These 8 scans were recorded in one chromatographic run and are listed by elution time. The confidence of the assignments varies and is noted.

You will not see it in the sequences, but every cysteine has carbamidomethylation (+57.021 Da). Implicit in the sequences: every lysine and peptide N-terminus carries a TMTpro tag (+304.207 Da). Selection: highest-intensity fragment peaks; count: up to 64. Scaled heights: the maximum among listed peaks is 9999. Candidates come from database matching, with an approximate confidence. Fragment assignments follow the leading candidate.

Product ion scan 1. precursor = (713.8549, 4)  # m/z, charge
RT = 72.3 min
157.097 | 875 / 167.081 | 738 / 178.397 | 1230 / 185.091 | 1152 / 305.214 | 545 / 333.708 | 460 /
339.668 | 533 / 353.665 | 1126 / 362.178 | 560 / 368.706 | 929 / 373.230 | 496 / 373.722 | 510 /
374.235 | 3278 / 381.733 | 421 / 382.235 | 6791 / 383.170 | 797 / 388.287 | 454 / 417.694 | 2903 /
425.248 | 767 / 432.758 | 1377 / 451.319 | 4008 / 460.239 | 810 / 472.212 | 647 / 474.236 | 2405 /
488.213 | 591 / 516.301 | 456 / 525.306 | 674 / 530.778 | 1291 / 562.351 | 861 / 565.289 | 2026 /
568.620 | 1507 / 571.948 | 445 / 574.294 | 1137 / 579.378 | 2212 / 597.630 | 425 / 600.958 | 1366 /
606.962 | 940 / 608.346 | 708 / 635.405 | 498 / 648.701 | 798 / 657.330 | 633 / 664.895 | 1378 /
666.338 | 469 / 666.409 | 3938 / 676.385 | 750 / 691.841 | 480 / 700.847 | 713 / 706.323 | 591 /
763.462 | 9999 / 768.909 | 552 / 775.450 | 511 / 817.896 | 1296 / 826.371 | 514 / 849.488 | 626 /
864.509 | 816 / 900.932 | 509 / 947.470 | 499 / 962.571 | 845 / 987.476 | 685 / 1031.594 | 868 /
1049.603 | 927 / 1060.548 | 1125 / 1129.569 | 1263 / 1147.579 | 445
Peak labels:
- 451.32: y1+
- 579.38: y2+
- 666.41: y3+
- 333.71: y3++
- 763.46: y4+
- 382.24: y4++
- 864.51: y5+
- 432.76: y5++
- 472.21: b1+
- 706.32: b3+
- 353.67: b3++
- 417.69: b4++
- 947.47: b5+
- 474.24: b5++
- 1060.55: b6+
- 530.78: b6++
- 1147.58: b7+
- 574.29: b7++
- 562.35: y2-NH3+
- 373.23: y4-H2O++
- 373.72: y4-NH3++
- 608.35: b3-H3PO4+
- 368.71: b4-H3PO4++
- 849.49: b5-H3PO4+
- 425.25: b5-H3PO4++
- 962.57: b6-H3PO4+
- 1049.60: b7-H3PO4+
- 1129.57: b7-H2O+
- 525.31: b7-H3PO4++
- 565.29: b7-H2O++
- 657.33: b9-H3PO4++
- 700.85: b10-H3PO4++
- 817.90: b12-H3PO4++
- 157.10: int SP-CO
- 167.08: int SP-H2O
- 185.09: int SP
- 305.21: tag ion
Call: S[Phospho]PHQLLSPS[Phospho]SFSPSATPSQK picked at isotope +1
Match confidence: 0.45
Competing matches: S[Phospho]PHQLLSPSS[Phospho]FSPSATPSQK picked at isotope +1 (0.25); S[Phospho]PHQLLSPSSFS[Phospho]PSATPSQK picked at isotope +1 (0.20); S[Phospho]PHQLLS[Phospho]PSSFSPSATPSQK picked at isotope +1 (0.05)
The peaks do not settle the modification site.
Organism: Homo sapiens

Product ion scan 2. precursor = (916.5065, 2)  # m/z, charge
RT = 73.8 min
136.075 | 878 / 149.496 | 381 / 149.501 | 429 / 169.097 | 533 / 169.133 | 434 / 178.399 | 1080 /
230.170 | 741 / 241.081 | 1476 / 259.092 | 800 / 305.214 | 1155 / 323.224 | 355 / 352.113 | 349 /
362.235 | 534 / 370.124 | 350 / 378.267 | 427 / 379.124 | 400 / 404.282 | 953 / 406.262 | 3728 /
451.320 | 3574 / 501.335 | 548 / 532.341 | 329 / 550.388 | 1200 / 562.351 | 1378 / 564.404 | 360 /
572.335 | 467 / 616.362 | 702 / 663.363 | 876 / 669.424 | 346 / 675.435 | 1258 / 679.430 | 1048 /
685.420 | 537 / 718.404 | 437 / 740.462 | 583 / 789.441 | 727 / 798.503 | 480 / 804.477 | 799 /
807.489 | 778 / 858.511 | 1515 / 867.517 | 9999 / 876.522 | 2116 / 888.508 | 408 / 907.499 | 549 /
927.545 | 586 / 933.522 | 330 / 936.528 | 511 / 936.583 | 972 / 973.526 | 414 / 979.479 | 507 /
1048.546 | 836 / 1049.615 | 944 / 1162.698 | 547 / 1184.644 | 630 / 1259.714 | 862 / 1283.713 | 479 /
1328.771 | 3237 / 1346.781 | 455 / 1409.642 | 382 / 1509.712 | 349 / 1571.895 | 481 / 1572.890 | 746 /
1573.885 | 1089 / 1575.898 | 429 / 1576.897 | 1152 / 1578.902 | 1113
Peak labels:
- 451.32: y1+
- 550.39: y2+
- 679.43: y3+
- 807.49: y4+
- 936.53: y5+
- 1049.62: y6+
- 1162.70: y7+
- 406.26: b1+
- 616.36: y8-H3PO4++
- 1328.77: y9-H3PO4+
- 572.34: b3-H3PO4+
- 685.42: b4-H3PO4+
- 798.50: b5-H3PO4+
- 927.55: b6-H3PO4+
- 1184.64: b8-H3PO4+
- 1283.71: b9-H3PO4+
- 378.27: a1+
- 867.52: parent-H3PO4++
- 907.50: parent-H2O++
- 305.21: tag ion
Call: TPS[Phospho]LLEQEVK
Match confidence: 0.98
Matched intensity: 50%
Bond coverage: 8 of 9
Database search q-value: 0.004
Organism: Homo sapiens

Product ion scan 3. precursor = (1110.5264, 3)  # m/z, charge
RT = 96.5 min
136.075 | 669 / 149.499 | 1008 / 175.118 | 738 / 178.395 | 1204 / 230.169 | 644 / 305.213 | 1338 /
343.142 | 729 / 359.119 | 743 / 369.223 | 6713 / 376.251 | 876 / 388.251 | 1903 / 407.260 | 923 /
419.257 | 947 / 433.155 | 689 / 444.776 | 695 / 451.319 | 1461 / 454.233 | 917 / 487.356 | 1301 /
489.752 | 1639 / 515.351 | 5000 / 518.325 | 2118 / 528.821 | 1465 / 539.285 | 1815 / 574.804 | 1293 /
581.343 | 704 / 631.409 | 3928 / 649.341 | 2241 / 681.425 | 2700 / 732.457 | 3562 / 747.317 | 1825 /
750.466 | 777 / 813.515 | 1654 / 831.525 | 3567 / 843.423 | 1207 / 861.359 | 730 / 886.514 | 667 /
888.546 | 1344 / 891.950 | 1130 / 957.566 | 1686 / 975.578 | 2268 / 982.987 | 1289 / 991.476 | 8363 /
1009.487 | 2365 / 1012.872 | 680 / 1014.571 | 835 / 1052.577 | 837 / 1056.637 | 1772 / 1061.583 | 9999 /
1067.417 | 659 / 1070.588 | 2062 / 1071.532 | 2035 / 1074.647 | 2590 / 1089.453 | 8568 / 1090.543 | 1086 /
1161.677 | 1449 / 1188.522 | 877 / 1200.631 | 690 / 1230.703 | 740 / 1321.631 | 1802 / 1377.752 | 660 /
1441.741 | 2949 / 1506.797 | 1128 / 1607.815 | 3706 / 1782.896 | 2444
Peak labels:
- 175.12: y1+
- 369.22: y3+
- 747.32: y6+
- 861.36: y7+
- 1089.45: y9+
- 1188.52: y10+
- 419.26: b1+
- 518.33: b2+
- 631.41: b3+
- 732.46: b4+
- 831.53: b5+
- 888.55: b6+
- 975.58: b7+
- 1074.65: b8+
- 1161.68: b9+
- 1377.75: b11+
- 1506.80: b12+
- 649.34: y6-H3PO4+
- 991.48: y9-H3PO4+
- 1090.54: y10-H3PO4+
- 813.52: b5-H2O+
- 957.57: b7-H2O+
- 1056.64: b8-H2O+
- 1230.70: b10-H2O+
- 343.14: int PMN
- 359.12: int DEN
- 433.16: int SSEE
- 136.08: Y immonium
- 305.21: tag ion
Call: NVLTVGSVSSEELDENYVPMNPNS[Phospho]PPR picked at isotope +1
Match confidence: 0.70
Competing matches: NVLTVGSVSSEELDEN[Deamidated]YVPMNPNS[Phospho]PPR (0.25)
Deamidation and a 13C precursor both add about 1 Da.
Organism: Homo sapiens

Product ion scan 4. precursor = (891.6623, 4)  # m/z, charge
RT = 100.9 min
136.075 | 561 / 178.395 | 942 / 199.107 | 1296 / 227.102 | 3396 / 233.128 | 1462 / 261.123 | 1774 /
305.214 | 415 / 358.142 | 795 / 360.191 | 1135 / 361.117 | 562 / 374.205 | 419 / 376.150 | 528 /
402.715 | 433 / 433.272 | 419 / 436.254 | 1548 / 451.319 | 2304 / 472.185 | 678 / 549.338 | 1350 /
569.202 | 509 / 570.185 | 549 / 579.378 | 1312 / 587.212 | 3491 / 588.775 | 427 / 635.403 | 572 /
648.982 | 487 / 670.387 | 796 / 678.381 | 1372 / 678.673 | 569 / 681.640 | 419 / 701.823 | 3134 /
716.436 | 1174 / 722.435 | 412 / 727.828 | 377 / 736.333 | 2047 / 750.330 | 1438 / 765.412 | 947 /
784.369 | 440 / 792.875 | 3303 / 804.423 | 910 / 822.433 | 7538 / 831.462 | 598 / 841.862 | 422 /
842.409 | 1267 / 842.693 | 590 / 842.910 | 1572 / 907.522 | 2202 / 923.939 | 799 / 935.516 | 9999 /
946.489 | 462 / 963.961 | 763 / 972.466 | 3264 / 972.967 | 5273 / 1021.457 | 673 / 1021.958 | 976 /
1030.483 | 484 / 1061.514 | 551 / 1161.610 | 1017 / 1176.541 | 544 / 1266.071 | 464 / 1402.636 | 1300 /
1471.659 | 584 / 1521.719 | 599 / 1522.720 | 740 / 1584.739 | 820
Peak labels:
- 451.32: y1+
- 579.38: y2+
- 716.44: y3+
- 831.46: y4+
- 946.49: y5+
- 1061.51: y6+
- 1176.54: y7+
- 588.78: y7++
- 1402.64: y9+
- 701.82: y9++
- 841.86: y11++
- 1021.46: y14++
- 436.25: b1+
- 549.34: b2+
- 678.38: b3+
- 765.41: b4+
- 822.43: b5+
- 935.52: b6+
- 1161.61: b8+
- 1521.72: b11+
- 1471.66: y10-H3PO4+
- 736.33: y10-H3PO4++
- 1584.74: y11-H3PO4+
- 792.88: y11-H3PO4++
- 842.41: y12-H3PO4++
- 923.94: y13-H3PO4++
- 972.47: y14-H3PO4++
- 804.42: b5-H2O+
- 907.52: a6+
- 199.11: int PE-CO
- 227.10: int PE
- 233.13: int PY-CO
- 261.12: int PY
- 358.14: int PEM
- 360.19: int PYV
- 361.12: int MND
- 376.15: int DPY
- 472.19: int PEMN
- 587.21: int PEMND
- 136.08: Y immonium
- 305.21: tag ion
- 842.91: y12-H3PO4++ iso1
- 972.97: y14-H3PO4++ iso1
- 1021.96: y14++ iso1
- 1522.72: b11+ iso1
Call: MLESGLPEMNDPYVLS[Phospho]PEDDDDHQK picked at isotope +1
Match confidence: 0.98
Matched intensity: 87%
Bond coverage: 17 of 24
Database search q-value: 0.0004
Organism: Homo sapiens

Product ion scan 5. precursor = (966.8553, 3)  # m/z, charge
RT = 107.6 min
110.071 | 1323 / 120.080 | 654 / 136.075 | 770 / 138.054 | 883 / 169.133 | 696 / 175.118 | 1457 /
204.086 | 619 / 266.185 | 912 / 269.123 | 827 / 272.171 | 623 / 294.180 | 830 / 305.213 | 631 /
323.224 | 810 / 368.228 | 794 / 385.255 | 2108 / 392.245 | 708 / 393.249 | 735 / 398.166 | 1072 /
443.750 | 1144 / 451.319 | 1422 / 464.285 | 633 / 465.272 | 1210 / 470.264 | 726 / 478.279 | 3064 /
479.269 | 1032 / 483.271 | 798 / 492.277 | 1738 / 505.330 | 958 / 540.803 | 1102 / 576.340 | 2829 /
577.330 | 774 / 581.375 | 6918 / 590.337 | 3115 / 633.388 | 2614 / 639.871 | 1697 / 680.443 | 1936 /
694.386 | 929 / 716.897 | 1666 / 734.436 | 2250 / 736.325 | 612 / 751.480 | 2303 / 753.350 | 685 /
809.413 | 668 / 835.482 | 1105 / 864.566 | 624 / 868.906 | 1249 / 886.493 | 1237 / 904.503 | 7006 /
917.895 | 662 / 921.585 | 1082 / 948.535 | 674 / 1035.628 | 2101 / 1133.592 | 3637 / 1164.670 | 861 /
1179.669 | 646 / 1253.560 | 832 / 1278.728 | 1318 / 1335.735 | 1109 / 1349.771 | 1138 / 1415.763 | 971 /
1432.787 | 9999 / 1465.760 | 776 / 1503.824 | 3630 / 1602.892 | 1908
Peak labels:
- 175.12: y1+
- 385.26: y3+
- 581.38: y5+
- 680.44: y6+
- 751.48: y7+
- 864.57: y8+
- 921.59: y9+
- 1035.63: y10+
- 1164.67: y11+
- 1335.74: y13+
- 1432.79: y14+
- 716.90: y14++
- 1503.82: y15+
- 1602.89: y16+
- 948.54: y19++
- 392.25: b1+
- 505.33: b2+
- 633.39: b3+
- 734.44: b4+
- 835.48: b5+
- 1465.76: b11+
- 368.23: y3-NH3+
- 1415.76: y14-NH3+
- 904.50: b6-H3PO4+
- 269.12: int PGN
- 294.18: int PPV
- 393.25: int PPVV
- 398.17: int PGNE
- 464.29: int PPVVA
- 305.21: tag ion
Call: SLQTTS[Phospho]PPVVAPGNENGLAVPVPLR picked at isotope +1
Match confidence: 0.98
Matched intensity: 59%
Bond coverage: 19 of 24
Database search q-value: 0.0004
Organism: Homo sapiens

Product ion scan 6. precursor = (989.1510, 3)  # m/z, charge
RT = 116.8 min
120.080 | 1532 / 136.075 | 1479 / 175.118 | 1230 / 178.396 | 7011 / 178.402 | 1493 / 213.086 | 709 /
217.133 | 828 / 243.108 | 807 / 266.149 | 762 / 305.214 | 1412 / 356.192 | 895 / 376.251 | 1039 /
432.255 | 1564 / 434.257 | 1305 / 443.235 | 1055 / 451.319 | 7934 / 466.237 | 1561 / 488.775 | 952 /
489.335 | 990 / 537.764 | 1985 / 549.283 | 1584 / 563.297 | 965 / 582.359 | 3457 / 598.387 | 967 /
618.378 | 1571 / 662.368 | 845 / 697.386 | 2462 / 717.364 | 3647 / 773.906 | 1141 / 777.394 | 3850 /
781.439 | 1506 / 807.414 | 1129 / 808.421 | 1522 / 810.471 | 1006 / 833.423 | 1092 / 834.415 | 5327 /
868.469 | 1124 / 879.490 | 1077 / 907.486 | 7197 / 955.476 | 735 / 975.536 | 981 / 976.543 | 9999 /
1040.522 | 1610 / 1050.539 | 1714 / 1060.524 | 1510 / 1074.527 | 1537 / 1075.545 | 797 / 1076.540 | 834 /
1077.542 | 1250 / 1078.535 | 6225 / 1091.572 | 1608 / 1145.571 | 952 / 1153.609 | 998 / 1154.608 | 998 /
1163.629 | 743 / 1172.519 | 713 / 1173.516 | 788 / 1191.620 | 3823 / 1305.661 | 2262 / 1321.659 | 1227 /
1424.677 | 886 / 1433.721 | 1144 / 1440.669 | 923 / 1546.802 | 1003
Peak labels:
- 451.32: y1+
- 582.36: y2+
- 697.39: y3+
- 810.47: y4+
- 1074.53: y6+
- 537.76: y6++
- 434.26: b1+
- 549.28: b2+
- 662.37: b3+
- 777.39: b4+
- 834.42: b5+
- 1078.54: b7+
- 1191.62: b8+
- 1305.66: b9+
- 1433.72: b10+
- 1546.80: b11+
- 879.49: y5-H3PO4+
- 976.54: y6-H3PO4+
- 488.78: y6-H3PO4++
- 1091.57: y7-H3PO4+
- 1172.52: y7-NH3+
- 1321.66: y9-H3PO4+
- 1060.52: b7-H2O+
- 1050.54: a7+
- 1163.63: a8+
- 213.09: int DP
- 243.11: int NQ
- 356.19: int LNQ
- 120.08: F immonium
- 305.21: tag ion
- 1173.52: y7-NH3+ iso1
Call: EDLN[Deamidated]GPFLNQLETDPS[Phospho]LDMK
Match confidence: 0.90
Matched intensity: 58%
Bond coverage: 15 of 19
Organism: Homo sapiens

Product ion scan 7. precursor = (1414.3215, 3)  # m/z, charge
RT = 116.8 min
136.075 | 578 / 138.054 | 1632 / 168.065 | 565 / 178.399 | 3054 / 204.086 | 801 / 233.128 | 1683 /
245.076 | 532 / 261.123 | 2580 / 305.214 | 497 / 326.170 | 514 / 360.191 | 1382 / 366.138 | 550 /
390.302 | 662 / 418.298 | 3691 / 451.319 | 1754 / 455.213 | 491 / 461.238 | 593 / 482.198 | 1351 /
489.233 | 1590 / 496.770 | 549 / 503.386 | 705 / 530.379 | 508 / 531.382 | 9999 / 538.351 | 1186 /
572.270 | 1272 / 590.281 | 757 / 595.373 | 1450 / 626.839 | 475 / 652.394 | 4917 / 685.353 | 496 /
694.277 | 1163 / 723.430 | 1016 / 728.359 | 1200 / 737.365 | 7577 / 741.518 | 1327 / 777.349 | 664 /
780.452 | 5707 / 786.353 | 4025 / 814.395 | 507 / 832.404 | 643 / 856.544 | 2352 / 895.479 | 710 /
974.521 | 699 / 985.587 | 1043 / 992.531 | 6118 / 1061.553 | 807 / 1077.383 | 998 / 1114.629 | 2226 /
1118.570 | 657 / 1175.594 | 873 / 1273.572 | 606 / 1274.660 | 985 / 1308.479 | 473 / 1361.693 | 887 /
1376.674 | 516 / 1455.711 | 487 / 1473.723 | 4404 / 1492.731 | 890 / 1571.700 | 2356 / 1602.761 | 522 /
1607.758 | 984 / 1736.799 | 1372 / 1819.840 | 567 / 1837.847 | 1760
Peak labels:
- 451.32: y1+
- 538.35: y2+
- 595.37: y3+
- 652.39: y4+
- 723.43: y5+
- 780.45: y6+
- 895.48: y7+
- 992.53: y8+
- 496.77: y8++
- 1273.57: y11+
- 1571.70: y15+
- 786.35: y15++
- 418.30: b1+
- 531.38: b2+
- 741.52: b4+
- 856.54: b5+
- 985.59: b6+
- 1114.63: b7+
- 1274.66: b8+
- 1361.69: b9+
- 1492.73: b10+
- 1607.76: b11+
- 1736.80: b12+
- 1837.85: b13+
- 974.52: y8-H2O+
- 1061.55: y9-H3PO4+
- 1118.57: y10-H3PO4+
- 1175.59: y11-H3PO4+
- 1376.67: y14-H3PO4+
- 1473.72: y15-H3PO4+
- 737.37: y15-H3PO4++
- 777.35: y15-H2O++
- 1602.76: y16-H3PO4+
- 1819.84: b13-H2O+
- 390.30: a1+
- 503.39: a2+
- 233.13: int PY-CO
- 245.08: int DE
- 261.12: int PY
- 326.17: int PLD
- 360.19: int PYV
- 455.21: int PLDE
- 461.24: int TPYV
- 489.23: int PYVE
- 590.28: int PYVET
- 136.08: Y immonium
- 305.21: tag ion
Call: LIPLDEECSMDETPYVETLEPGGSGGS[Phospho]PDGAGGSK picked at isotope +1
Match confidence: 0.99
Matched intensity: 84%
Bond coverage: 22 of 34
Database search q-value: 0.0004
Organism: Homo sapiens

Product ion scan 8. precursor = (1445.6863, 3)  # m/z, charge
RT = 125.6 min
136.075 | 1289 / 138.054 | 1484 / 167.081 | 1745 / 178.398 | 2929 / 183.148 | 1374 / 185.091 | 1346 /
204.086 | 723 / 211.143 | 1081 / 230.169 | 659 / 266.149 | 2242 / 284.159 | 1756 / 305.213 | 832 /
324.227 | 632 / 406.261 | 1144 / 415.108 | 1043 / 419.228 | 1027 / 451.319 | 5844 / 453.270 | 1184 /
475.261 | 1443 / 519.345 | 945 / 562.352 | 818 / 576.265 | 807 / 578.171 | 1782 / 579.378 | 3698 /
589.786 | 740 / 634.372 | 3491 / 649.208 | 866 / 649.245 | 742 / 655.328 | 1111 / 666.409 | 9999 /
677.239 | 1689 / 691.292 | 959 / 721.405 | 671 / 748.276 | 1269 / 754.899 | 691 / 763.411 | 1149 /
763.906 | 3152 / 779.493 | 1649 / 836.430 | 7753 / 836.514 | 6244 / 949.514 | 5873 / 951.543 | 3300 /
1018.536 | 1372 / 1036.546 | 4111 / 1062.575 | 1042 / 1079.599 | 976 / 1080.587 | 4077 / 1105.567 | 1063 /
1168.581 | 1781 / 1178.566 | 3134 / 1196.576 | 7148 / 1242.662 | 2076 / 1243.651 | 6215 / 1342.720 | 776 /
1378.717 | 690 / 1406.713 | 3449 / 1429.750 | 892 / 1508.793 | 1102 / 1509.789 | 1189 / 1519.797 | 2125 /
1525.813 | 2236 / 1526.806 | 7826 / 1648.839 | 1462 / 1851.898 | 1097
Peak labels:
- 451.32: y1+
- 579.38: y2+
- 666.41: y3+
- 779.49: y4+
- 836.51: y5+
- 951.54: y6+
- 1080.59: y7+
- 1243.65: y8+
- 1342.72: y9+
- 1429.75: y10+
- 1526.81: y11+
- 763.91: y11++
- 406.26: b1+
- 519.35: b2+
- 634.37: b3+
- 721.41: b4+
- 836.43: b5+
- 949.51: b6+
- 1036.55: b7+
- 1196.58: b8+
- 1406.71: b10+
- 1519.80: b11+
- 1648.84: b12+
- 562.35: y2-NH3+
- 1062.58: y7-H2O+
- 1508.79: y11-H2O+
- 754.90: y11-H2O++
- 1018.54: b7-H2O+
- 1178.57: b8-H2O+
- 1168.58: a8+
- 1378.72: a10+
- 167.08: int PS-H2O
- 183.15: int PL-CO
- 185.09: int PS
- 211.14: int PL
- 266.15: int VPS-H2O
- 284.16: int VPS
- 324.23: int PLL
- 453.27: int PLLE
- 576.27: int PSVYE
- 655.33: int PLLESD
- 691.29: int PSVYEN[Deamidated]
- 136.08: Y immonium
- 305.21: tag ion
- 1509.79: y11-H2O+ iso1
Call: TLDSDISCPLLESDLAY[Phospho]SDDDVPSVYEN[Deamidated]GLSQK
Match confidence: 0.90
Matched intensity: 83%
Bond coverage: 22 of 32
Organism: Homo sapiens

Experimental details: Organism of origin: Homo sapiens. The study examines the dependency of acute leukemia cells on noncanonical PI3Kγ signaling, including PAK1 as a substrate, and the effects of the PI3Kγ inhibitor eganelisib. These runs are two injections of one TMTpro-18plex multiplexed phosphopeptide-enriched sample, so the conditions are mixed within each run. Urea lysis, reduction/alkylation, LysC/trypsin digestion, TMTpro-18plex labelling, Fe-NTA phosphopeptide enrichment (mini-phos), StageTip desalting; nanoLC on Accucore C18 column, Orbitrap Fusion Lumos with FAIMSpro, high-resolution MS2. Proteolysis: trypsin. Tandem mass spectra were obtained on Orbitrap Fusion Lumos by means of HCD fragmentation.